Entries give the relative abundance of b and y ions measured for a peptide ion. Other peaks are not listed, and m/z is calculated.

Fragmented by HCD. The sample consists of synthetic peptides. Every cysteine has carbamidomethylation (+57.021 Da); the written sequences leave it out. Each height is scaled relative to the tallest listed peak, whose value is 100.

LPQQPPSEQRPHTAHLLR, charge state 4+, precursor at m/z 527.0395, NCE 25
211.144	7	b(2)
269.677	7	y(4)^2
410.239	13	y(10)^3
467.261	20	b(4)
514.615	7	y(13)^3
538.346	13	y(4)
546.966	100	y(14)^3
664.689	20	y(17)^3
771.418	7	y(13)^2
819.945	13	y(14)^2

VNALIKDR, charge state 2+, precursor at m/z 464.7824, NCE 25
175.119	46	y(1)
214.119	58	b(2)
266.166	3	y(4)^2
285.156	63	b(3)
290.146	10	y(2)
322.708	8	y(5)^2
358.227	60	y(6)^2
398.240	19	b(4)
415.248	100	y(7)^2
418.241	43	y(3)
511.324	5	b(5)
531.325	78	y(4)
644.409	58	y(5)
715.446	79	y(6)
754.446	26	b(7)
829.489	22	y(7)

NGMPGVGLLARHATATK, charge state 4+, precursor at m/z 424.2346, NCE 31
147.113	41	y(1)
172.072	45	b(2)
248.160	22	y(2)
303.112	38	b(3)
319.198	13	y(3)
323.526	7	y(9)^3
361.221	6	y(10)^3
380.228	3	y(11)^3
413.251	2	y(12)^3
420.245	16	y(4)
428.243	29	y(8)^2
432.258	2	y(13)^3
457.186	5	b(5)
464.609	92	y(14)^3
484.785	44	y(9)^2
491.282	7	y(5)
508.289	2	y(15)^3
541.327	10	y(10)^2
569.838	79	y(11)^2
619.372	25	y(12)^2
628.341	6	y(6)
647.883	100	y(13)^2
696.410	21	y(14)^2
784.442	2	y(7)
855.480	8	y(8)
968.564	7	y(9)
1138.669	2	y(11)

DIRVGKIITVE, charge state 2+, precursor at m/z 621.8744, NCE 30
148.060	16	y(1)
229.118	7	b(2)
247.129	42	y(2)
348.177	18	y(3)
385.219	10	b(3)
391.748	14	b(7)^2
448.290	18	b(8)^2
461.261	6	y(4)
484.288	6	b(4)
498.814	26	b(9)^2
507.819	5	y(9)^2
541.309	7	b(5)
548.348	48	b(10)^2
564.361	100	y(10)^2
669.404	27	b(6)
782.488	39	b(7)
858.529	3	y(8)
895.572	60	b(8)
996.620	13	b(9)